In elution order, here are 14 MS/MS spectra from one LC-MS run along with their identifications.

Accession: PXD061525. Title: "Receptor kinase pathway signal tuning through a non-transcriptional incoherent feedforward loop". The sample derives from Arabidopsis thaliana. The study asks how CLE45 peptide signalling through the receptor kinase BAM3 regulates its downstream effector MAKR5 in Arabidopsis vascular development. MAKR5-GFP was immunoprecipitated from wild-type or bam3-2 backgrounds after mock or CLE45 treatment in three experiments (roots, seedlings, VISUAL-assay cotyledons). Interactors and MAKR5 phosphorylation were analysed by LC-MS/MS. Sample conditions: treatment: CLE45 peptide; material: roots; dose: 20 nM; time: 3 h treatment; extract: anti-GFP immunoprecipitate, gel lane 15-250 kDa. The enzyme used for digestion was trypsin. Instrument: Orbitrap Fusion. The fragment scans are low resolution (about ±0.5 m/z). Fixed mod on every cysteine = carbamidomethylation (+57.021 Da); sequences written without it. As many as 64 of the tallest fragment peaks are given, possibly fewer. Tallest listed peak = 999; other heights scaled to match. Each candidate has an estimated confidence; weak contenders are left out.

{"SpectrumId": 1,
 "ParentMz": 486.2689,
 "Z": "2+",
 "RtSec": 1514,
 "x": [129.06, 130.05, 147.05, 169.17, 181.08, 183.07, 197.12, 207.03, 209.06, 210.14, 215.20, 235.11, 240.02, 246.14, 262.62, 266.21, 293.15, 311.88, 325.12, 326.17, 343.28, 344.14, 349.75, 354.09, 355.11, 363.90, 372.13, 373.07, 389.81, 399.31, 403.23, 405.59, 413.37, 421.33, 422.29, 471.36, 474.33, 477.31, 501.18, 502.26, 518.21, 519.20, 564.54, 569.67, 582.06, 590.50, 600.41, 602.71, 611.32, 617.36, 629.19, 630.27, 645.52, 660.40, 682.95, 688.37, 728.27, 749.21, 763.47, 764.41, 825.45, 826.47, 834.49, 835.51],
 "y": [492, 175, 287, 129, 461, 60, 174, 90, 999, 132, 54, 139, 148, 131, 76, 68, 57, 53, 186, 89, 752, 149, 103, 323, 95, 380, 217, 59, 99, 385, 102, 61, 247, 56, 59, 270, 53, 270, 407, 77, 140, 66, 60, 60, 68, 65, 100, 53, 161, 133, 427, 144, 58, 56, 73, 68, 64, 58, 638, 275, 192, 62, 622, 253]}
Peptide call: HAYEKPVK (prob. 0.99)
Elemental formula: C45H70N12O12
Calculated mass: 970.5236 Da
Error: -0.4 ppm
Bond coverage: 7 of 7
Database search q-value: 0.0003
Measured neutral mass: 970.523 Da
Ion assignments: 209.06 is b2 | 343.28 is y3 | 763.47 is y6 | 834.49 is y7 | 129.06 is y1-H2O | 181.08 is a2 | 629.19 is b5 | 501.18 is b4 | 363.90 is b6(2+) | 354.09 is b3-H2O | 147.05 is y1 | 764.41 is y6 M+1 | 471.36 is y4 | 477.31 is parent-H2O(2+) | 835.51 is y7 M+1 | 413.37 is b7(2+) | 372.13 is b3 | 825.45 is b7 | 325.12 is y3-H2O | 611.32 is b5-H2O | 630.27 is b5 M+1 | 246.14 is y2 | 600.41 is y5 | 355.11 is b3-H2O M+1 | 502.26 is b4 M+1 | 826.47 is b7 M+1 | 373.07 is b3 M+1

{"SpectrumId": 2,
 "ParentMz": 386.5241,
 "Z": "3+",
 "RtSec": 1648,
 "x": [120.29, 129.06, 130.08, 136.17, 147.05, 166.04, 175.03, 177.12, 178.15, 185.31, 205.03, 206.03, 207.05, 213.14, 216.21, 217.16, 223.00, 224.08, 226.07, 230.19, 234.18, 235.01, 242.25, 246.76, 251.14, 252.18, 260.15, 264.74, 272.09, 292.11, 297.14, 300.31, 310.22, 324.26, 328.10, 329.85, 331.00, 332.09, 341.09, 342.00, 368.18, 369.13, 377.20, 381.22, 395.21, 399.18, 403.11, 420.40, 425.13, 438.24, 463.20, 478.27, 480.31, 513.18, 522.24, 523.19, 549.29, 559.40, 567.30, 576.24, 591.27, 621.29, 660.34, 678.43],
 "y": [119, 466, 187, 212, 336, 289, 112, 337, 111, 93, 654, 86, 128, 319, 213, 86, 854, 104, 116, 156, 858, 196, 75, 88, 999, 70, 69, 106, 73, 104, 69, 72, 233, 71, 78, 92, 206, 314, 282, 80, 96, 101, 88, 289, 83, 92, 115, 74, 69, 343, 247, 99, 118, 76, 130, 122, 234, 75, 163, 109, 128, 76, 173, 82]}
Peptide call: LHPDQEGFSK (prob. 0.99)
Elemental formula: C51H76N14O17
Calculated mass: 1156.5513 Da
Error: -0.7 ppm
Bond coverage: 7 of 9
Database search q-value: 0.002
Measured neutral mass: 1156.550 Da
Ion assignments: 251.14 is b2 | 234.18 is y2 | 129.06 is y1-H2O | 438.24 is y4 | 147.05 is y1 | 381.22 is y3 | 463.20 is b4 | 567.30 is y5 | 591.27 is b5

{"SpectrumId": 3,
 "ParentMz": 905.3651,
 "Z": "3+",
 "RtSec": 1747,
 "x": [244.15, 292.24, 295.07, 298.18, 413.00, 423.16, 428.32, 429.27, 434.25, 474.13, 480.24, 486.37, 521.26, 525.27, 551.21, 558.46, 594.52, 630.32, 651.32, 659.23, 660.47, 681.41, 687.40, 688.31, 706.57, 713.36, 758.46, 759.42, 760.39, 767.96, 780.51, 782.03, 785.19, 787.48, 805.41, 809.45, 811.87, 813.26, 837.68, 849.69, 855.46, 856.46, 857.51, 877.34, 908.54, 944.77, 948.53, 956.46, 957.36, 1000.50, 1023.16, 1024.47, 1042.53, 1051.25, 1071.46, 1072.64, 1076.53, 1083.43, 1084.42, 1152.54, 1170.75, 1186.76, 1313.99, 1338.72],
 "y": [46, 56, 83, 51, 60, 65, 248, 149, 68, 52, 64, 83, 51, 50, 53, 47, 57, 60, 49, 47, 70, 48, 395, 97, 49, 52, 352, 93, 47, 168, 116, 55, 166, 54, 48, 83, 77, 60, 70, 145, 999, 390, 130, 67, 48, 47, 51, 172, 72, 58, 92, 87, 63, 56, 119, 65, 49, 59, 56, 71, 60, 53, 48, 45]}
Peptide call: MYQGAGPDM[+15.9949]GGAGGM[+15.9949]DDDTPAGGSGGAGPK (prob. 0.99)
Elemental formula: C107H164N32O45S3
Calculated mass: 2713.0690 Da
Error: +1.6 ppm
Bond coverage: 15 of 29
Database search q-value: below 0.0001
Measured neutral mass: 2713.073 Da
Ion assignments: 855.46 is y11 | 687.40 is y9 | 856.46 is y11 M+1 | 758.46 is y10 | 428.32 is y11(2+) | 956.46 is y12 | 429.27 is y5 | 1071.46 is y13 or b23(2+) | 759.42 is y10 M+1 | 1024.47 is b10 | 486.37 is y6 | 295.07 is b2 | 957.36 is y12 M+1 | 1152.54 is b12 | 423.16 is b3 | 480.24 is b4 | 630.32 is y8 | 782.03 is y18(2+) | 551.21 is b5 | 651.32 is y15(2+) | 244.15 is y2

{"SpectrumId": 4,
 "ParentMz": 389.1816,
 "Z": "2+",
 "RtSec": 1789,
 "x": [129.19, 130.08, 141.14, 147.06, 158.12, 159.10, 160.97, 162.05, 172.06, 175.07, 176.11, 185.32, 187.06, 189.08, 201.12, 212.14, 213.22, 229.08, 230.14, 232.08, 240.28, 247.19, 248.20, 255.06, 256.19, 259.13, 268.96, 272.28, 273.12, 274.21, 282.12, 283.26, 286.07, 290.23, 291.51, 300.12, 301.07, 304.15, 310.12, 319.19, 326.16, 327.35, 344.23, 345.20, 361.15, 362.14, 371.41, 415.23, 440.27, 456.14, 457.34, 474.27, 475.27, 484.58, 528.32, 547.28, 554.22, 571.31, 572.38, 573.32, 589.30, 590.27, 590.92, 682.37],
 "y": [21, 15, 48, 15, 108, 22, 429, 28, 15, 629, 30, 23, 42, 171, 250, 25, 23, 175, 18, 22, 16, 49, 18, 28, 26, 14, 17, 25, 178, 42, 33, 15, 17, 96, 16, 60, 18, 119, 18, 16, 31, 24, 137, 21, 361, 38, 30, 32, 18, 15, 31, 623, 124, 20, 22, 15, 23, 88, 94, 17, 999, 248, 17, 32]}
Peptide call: GMDLADR (prob. 0.99)
Elemental formula: C30H52N10O12S
Calculated mass: 776.3487 Da
Error: -0.1 ppm
Bond coverage: 5 of 6
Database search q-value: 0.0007
Measured neutral mass: 776.349 Da
Ion assignments: 589.30 is y5 | 175.07 is y1 | 474.27 is y4 | 160.97 is a2 | 361.15 is y3 | 590.27 is y5 M+1 | 273.12 is y2-NH3 | 189.08 is b2 | 344.23 is y3-NH3 | 475.27 is y4 M+1 | 304.15 is b3 | 158.12 is y1-NH3 | 290.23 is y2 | 571.31 is y5-H2O | 362.14 is y3 M+1 | 457.34 is y4-NH3

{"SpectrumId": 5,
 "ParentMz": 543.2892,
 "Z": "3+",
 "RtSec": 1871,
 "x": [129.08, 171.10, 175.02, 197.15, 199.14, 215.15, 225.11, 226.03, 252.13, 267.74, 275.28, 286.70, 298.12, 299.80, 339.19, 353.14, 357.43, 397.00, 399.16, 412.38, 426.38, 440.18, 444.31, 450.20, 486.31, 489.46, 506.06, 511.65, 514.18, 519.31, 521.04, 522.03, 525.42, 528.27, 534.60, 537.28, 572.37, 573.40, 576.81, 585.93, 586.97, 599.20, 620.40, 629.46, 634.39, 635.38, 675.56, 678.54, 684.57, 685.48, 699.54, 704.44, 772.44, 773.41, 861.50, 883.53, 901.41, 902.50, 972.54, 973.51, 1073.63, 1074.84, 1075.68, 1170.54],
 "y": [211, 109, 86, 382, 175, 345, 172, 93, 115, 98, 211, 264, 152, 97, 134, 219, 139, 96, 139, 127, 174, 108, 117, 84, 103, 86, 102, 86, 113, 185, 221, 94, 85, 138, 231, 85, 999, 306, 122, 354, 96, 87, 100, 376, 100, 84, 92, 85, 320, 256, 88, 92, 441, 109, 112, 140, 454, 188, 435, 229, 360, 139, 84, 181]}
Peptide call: ELQSPTAESLPAEKK (prob. 0.99)
Elemental formula: C70H118N18O26
Calculated mass: 1626.8465 Da
Error: -0.4 ppm
Bond coverage: 9 of 14
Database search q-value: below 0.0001
Measured neutral mass: 1626.846 Da
Ion assignments: 572.37 is y5 | 901.41 is y8 | 772.44 is y7 | 972.54 is y9 | 629.46 is y12(2+) | 1073.63 is y10 | 585.93 is y11(2+) | 215.15 is a2 | 684.57 is y13-H2O(2+) | 573.40 is y5 M+1 | 286.70 is y5(2+) | 685.48 is y6 | 973.51 is y9 M+1 | 129.08 is y1-H2O | 275.28 is y2 | 902.50 is y8 M+1 | 1170.54 is y11 | 225.11 is b2-H2O | 883.53 is y8-H2O | 773.41 is y7 M+1 | 440.18 is b4-H2O

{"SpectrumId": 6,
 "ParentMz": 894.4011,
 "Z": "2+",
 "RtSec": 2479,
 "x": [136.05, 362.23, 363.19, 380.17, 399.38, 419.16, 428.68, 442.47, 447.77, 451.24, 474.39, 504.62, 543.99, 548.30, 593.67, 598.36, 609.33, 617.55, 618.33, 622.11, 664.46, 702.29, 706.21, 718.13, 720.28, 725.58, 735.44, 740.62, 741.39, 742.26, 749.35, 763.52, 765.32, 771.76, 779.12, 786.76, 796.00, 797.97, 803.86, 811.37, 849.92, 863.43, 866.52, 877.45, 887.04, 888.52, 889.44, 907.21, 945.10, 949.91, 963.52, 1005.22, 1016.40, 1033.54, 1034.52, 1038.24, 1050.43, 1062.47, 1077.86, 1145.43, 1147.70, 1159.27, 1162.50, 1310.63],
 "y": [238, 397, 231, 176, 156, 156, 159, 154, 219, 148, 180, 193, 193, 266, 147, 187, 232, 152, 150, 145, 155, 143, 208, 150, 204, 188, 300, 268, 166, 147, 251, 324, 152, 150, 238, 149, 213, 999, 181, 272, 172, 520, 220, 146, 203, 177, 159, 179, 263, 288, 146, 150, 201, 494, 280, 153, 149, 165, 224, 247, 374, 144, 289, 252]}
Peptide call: YSEVFEGINMNNNEK (prob. 0.99)
Elemental formula: C76H114N20O28S
Calculated mass: 1786.7832 Da
Error: +2.5 ppm
Bond coverage: 5 of 14
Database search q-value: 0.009
Measured neutral mass: 1786.788 Da
Ion assignments: 863.43 is y7 | 1033.54 is y9 | 362.23 is b3-H2O | 1162.50 is y10 | 1034.52 is y9 M+1 | 749.35 is y6 | 598.36 is a5 | 380.17 is b3 | 451.24 is a4

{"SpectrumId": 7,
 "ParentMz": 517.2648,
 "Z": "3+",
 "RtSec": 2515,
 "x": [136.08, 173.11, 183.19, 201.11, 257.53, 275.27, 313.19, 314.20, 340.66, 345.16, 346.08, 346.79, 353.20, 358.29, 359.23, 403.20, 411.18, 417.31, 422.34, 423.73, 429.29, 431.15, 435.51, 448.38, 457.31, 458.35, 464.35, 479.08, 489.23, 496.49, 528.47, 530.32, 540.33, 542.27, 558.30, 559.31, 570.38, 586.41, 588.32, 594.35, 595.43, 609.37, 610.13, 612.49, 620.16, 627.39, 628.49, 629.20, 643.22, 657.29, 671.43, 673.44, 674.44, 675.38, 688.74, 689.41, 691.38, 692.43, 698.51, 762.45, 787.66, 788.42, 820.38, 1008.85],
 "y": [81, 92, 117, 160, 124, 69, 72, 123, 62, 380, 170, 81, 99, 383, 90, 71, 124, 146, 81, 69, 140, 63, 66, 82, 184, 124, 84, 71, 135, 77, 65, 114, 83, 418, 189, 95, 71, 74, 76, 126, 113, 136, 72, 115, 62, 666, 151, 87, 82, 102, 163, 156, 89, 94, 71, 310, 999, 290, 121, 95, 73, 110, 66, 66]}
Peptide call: ISMPIM[+15.9949]VAPTAM[+15.9949]QK (prob. 0.90) / ISM[+15.9949]PIMVAPTAM[+15.9949]QK (prob. 0.05)
These differ only in where the modification sits.
Elemental formula: C66H116N16O20S3
Calculated mass: 1548.7714 Da
Error: +0.8 ppm
Bond coverage: 9 of 13
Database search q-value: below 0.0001
Measured neutral mass: 1548.773 Da
Ion assignments for the leading candidate: 691.38 is y6 | 542.27 is b5 | 345.16 is b6(2+) | 689.41 is b6 | 692.43 is y6 M+1 | 671.43 is b6-H2O | 201.11 is b2 | 429.29 is b4 | 594.35 is y5 | 411.18 is b4-H2O | 314.20 is b3-H2O | 183.19 is b2-H2O | 788.42 is b7 | 762.45 is y7 | 675.38 is y12(2+) | 173.11 is a2 | 422.34 is y3 | 479.08 is b9(2+) | 275.27 is y2 | 431.15 is y8(2+)

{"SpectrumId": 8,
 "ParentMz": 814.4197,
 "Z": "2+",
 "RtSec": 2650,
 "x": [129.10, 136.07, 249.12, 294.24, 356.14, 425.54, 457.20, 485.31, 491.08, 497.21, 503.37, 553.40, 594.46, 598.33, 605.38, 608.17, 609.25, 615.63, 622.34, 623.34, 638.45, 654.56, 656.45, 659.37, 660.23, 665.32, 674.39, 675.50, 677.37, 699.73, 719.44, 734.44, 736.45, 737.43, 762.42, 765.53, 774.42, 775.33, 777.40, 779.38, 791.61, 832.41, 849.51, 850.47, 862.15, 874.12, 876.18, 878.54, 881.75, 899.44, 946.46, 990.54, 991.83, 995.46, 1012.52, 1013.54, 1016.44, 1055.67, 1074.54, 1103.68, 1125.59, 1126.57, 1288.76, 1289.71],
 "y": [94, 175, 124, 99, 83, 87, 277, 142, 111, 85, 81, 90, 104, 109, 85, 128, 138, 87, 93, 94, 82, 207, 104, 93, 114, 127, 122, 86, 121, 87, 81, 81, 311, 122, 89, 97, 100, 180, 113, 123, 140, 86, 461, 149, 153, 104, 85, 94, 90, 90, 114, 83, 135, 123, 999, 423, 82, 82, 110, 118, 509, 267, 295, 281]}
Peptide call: EPIYIYINSTGTTR (prob. 0.90)
Elemental formula: C73H114N18O24
Calculated mass: 1626.8253 Da
Error: -0.3 ppm
Bond coverage: 6 of 13
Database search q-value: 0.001
Measured neutral mass: 1626.825 Da
Ion assignments: 1012.52 is y9 | 1125.59 is y10 | 849.51 is y8 | 1013.54 is y9 M+1 | 736.45 is y7 | 1288.76 is y11 | 1289.71 is y11 M+1 | 1126.57 is y10 M+1 | 136.07 is imm. Y | 850.47 is y8 M+1 | 485.31 is b4-H2O | 779.38 is b6 | 737.43 is y7 M+1 | 598.33 is b5-H2O | 622.34 is y6 | 425.54 is y8(2+) | 832.41 is y8-NH3 | 503.37 is b4

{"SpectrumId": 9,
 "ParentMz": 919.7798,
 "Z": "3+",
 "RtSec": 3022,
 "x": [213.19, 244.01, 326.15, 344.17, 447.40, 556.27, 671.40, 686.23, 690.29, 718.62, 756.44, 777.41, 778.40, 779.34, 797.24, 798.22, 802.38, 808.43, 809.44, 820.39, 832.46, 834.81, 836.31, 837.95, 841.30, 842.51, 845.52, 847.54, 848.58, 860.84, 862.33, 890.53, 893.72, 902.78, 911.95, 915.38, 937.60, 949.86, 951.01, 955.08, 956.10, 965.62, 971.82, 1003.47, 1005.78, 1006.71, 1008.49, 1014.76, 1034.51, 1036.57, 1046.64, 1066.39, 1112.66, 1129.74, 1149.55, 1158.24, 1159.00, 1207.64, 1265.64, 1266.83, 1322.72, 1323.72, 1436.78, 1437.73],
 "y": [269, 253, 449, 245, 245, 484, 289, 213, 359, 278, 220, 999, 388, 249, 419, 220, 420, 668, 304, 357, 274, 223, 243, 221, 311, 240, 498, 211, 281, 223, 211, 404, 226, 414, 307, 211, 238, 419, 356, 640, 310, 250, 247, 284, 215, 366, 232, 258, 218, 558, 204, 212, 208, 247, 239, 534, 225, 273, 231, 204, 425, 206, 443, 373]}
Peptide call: ETIVGWYSTGAGVNGGSSLIHDFYAR (prob. 0.99)
Elemental formula: C124H181N33O39
Calculated mass: 2756.3194 Da
Error: -0.7 ppm
Bond coverage: 15 of 25
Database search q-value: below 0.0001
Protein's organism: Arabidopsis thaliana
Measured neutral mass: 2756.318 Da
Ion assignments: 808.43 is y6 | 955.08 is y19(2+) | 1036.57 is y20(2+) | 1158.24 is y22(2+) | 556.27 is y4 | 326.15 is b3-H2O | 1436.78 is y13 | 1322.72 is y12 | 797.24 is y15(2+) | 1437.73 is y13 M+1 | 809.44 is y6 M+1 | 671.40 is y5 | 718.62 is b14(2+) | 832.46 is y16(2+) | 1207.64 is y23(2+) | 213.19 is b2-H2O | 1129.74 is y21(2+) | 344.17 is b3 | 1265.64 is y11 | 860.84 is y17(2+) | 1034.51 is y8 | 686.23 is b6 | 862.33 is b18(2+) | 1323.72 is y12 M+1 | 1266.83 is y11 M+1

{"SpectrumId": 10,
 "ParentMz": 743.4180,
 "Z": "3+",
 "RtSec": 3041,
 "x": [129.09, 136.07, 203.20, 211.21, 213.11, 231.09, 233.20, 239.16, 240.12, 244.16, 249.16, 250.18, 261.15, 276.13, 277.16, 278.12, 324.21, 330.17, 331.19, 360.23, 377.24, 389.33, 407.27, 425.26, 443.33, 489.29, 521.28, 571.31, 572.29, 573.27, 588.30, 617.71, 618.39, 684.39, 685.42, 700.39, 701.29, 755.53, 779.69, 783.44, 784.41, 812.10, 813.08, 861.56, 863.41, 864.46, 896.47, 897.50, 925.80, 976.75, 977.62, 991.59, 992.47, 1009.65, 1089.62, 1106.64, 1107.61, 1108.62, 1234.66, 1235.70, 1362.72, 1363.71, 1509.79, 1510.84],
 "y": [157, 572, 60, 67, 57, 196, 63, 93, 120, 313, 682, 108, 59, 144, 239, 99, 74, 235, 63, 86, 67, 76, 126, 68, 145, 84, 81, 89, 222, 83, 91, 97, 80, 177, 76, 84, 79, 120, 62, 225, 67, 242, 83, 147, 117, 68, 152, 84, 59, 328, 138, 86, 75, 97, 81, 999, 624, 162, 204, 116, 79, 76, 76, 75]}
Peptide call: YLTEVLFQKPLIVYNYPK (prob. 0.99)
Elemental formula: C110H166N22O27
Calculated mass: 2227.2293 Da
Error: +1.3 ppm
Bond coverage: 14 of 17
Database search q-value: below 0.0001
Measured neutral mass: 2227.232 Da
Ion assignments: 1106.64 is y9 | 249.16 is a2 | 1107.61 is y9 M+1 | 136.07 is imm. Y | 976.75 is y16(2+) | 244.16 is y2 | 812.10 is y13(2+) | 277.16 is b2 | 783.44 is y6 | 1234.66 is y10 | 684.39 is y5 | 129.09 is y1-H2O | 896.47 is y7 | 861.56 is y14(2+) | 407.27 is y3 | 755.53 is y12(2+) | 1235.70 is y10 M+1 | 1009.65 is y8 | 617.71 is y15(3+) or y10(2+) | 588.30 is b5-H2O | 991.59 is y8-H2O | 360.23 is b3-H2O | 489.29 is b4-H2O | 897.50 is y7 M+1 | 1089.62 is y9-NH3 | 521.28 is y4 | 1362.72 is y11 | 685.42 is y5 M+1 | 1509.79 is y12 | 389.33 is y3-H2O | 1363.71 is y11 M+1 | 1510.84 is y12 M+1 | 784.41 is y6 M+1 | 261.15 is y4(2+)

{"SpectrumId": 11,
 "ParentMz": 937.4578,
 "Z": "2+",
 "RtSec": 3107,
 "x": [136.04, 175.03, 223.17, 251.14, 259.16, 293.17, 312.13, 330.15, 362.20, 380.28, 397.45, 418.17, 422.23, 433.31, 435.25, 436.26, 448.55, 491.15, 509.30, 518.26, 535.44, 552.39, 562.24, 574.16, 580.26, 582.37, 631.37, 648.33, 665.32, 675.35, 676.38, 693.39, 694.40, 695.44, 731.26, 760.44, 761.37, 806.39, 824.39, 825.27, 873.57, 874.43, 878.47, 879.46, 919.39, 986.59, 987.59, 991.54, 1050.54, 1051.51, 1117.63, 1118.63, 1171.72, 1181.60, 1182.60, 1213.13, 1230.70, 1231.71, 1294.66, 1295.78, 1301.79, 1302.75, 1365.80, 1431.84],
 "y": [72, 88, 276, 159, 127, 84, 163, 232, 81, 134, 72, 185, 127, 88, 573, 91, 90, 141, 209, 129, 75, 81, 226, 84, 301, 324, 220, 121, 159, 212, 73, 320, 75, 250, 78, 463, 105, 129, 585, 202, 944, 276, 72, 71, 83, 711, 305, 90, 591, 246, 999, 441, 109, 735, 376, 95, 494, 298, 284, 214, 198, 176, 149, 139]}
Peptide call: SYEEALMILELM[+15.9949]PYR (prob. 0.99)
Elemental formula: C84H132N18O26S2
Calculated mass: 1872.9002 Da
Error: +0.5 ppm
Bond coverage: 10 of 14
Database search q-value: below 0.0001
Protein's organism: Arabidopsis thaliana
Measured neutral mass: 1872.901 Da
Ion assignments: 1181.60 is y9 | 1050.54 is y8 | 824.39 is y6 or b7 | 435.25 is y3 | 1182.60 is y9 M+1 | 582.37 is y4 | 693.39 is b6 | 580.26 is b5 | 1294.66 is y10 | 223.17 is a2 | 695.44 is y5 | 1051.51 is y8 M+1 | 562.24 is b5-H2O | 1295.78 is y10 M+1 | 675.35 is b6-H2O | 509.30 is b4 | 418.17 is y3-NH3 | 665.32 is a6 | 251.14 is b2 | 1365.80 is y11 | 491.15 is b4-H2O | 380.28 is b3 | 806.39 is b7-H2O or y6-H2O | 648.33 is y10(2+) | 436.26 is y3 M+1 | 175.03 is y1 | 919.39 is b8-H2O | 362.20 is b3-H2O | 694.40 is b6 M+1 | 676.38 is b6-H2O M+1 | 136.04 is imm. Y

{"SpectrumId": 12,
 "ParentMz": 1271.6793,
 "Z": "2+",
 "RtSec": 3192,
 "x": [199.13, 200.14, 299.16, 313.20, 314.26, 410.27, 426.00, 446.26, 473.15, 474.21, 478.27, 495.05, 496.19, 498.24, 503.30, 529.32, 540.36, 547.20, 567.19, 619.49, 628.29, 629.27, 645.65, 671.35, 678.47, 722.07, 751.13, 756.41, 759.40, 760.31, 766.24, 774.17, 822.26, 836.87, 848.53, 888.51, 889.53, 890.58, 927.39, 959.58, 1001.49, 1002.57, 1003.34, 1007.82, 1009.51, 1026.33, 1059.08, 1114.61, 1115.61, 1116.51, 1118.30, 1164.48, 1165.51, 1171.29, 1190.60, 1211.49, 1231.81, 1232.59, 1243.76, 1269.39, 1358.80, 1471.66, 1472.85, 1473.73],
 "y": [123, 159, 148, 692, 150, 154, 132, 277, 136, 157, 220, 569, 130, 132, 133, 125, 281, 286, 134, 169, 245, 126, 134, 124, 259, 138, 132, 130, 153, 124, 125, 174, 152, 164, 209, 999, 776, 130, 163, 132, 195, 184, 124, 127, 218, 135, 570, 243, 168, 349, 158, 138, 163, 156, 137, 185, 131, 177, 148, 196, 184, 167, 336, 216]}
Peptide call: VVNIPNSM[+15.9949]TVLDELLPISIEMAK (prob. 0.99)
Elemental formula: C112H192N26O36S2
Calculated mass: 2541.3434 Da
Error: +0.3 ppm
Bond coverage: 11 of 22
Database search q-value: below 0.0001
Protein's organism: Arabidopsis thaliana
Measured neutral mass: 2541.344 Da
Ion assignments: 888.51 is y8 | 313.20 is b3 | 1059.08 is y19(2+) | 678.47 is y6 | 1114.61 is y10 | 478.27 is y4 | 1001.49 is y9 | 1358.80 is y12 | 619.49 is b6-H2O | 1115.61 is y10 M+1 | 1471.66 is y13 | 200.14 is y2-H2O | 1243.76 is y11 | 199.13 is b2

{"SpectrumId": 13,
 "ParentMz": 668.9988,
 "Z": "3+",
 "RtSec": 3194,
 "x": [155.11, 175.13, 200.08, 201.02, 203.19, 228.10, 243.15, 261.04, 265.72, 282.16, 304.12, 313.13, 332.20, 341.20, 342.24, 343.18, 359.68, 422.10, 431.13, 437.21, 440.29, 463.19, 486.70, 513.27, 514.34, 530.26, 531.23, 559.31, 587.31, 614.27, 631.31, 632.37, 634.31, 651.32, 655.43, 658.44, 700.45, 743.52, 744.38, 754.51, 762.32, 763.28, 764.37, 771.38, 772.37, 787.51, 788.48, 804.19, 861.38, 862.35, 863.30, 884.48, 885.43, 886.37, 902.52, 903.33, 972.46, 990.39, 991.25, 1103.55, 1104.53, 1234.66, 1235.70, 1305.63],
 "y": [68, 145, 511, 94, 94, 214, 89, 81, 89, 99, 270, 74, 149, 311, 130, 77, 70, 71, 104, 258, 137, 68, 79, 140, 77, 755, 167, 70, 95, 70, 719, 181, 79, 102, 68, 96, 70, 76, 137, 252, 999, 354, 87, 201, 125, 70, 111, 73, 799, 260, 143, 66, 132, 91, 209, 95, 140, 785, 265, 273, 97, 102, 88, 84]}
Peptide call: NLLVMEAMIEVMTPEER (prob. 0.99)
Elemental formula: C85H145N21O28S3
Calculated mass: 2003.9730 Da
Error: +0.8 ppm
Bond coverage: 13 of 16
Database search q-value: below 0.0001
Measured neutral mass: 2003.975 Da
Ion assignments: 762.32 is y6 | 861.38 is y7 | 990.39 is y8 | 530.26 is y4 | 631.31 is y5 | 200.08 is a2 | 763.28 is y6 M+1 | 341.20 is b3 | 1103.55 is y9 | 304.12 is y2 | 991.25 is y8 M+1 | 862.35 is y7 M+1 | 228.10 is b2 | 902.52 is b8 | 771.38 is b7 | 632.37 is y5 M+1 | 531.23 is y4 M+1 | 175.13 is y1 | 972.46 is y8-H2O | 513.27 is y4-NH3 | 440.29 is b4 | 744.38 is y6-H2O | 885.43 is b8-NH3 | 772.37 is b7 M+1 | 431.13 is y7(2+) | 1234.66 is y10 | 1104.53 is y9 M+1 | 903.33 is b8 M+1 | 886.37 is b8-NH3 M+1 | 265.72 is y4(2+) | 1235.70 is y10 M+1 | 1305.63 is y11 | 486.70 is y8-H2O(2+) | 313.13 is a3 | 700.45 is b6 | 614.27 is y5-NH3 | 884.48 is b8-H2O

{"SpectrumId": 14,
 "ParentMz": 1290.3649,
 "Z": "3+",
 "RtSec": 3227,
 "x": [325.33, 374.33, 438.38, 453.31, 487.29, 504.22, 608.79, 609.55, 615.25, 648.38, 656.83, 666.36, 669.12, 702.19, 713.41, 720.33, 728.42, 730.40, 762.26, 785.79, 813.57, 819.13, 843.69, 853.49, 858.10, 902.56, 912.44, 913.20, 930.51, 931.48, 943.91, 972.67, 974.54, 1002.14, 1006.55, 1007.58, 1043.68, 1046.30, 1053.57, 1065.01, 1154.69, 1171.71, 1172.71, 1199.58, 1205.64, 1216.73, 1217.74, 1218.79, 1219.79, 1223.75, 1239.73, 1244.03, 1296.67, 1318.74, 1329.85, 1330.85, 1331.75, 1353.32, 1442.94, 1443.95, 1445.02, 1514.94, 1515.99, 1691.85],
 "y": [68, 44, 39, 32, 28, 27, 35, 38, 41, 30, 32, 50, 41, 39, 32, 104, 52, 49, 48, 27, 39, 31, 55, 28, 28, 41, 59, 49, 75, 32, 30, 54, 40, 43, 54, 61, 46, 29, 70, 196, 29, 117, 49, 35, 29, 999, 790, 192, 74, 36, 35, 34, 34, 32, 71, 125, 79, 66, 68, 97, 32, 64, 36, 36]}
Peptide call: TPTADFSPILQFEQDPVQILDALLPLYLNSQILR (prob. 0.90)
Elemental formula: C179H282N42O53
Calculated mass: 3868.0662 Da
Error: +1.7 ppm
Bond coverage: 12 of 33
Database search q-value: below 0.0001
Measured neutral mass: 3868.073 Da
Ion assignments: 1216.73 is y10 | 1217.74 is y10 M+1 | 1065.01 is b19(2+) | 1171.71 is b11 | 720.33 is b7 | 930.51 is b9 | 1329.85 is y11 | 1442.94 is y12 | 912.44 is b9-H2O | 843.69 is y7 | 1006.55 is y8 | 1172.71 is b11 M+1 | 730.40 is y6 | 1043.68 is b10 | 902.56 is a9 | 615.25 is b6-H2O | 931.48 is b9 M+1 | 1318.74 is b12 | 713.41 is y6-NH3 | 1154.69 is b11-NH3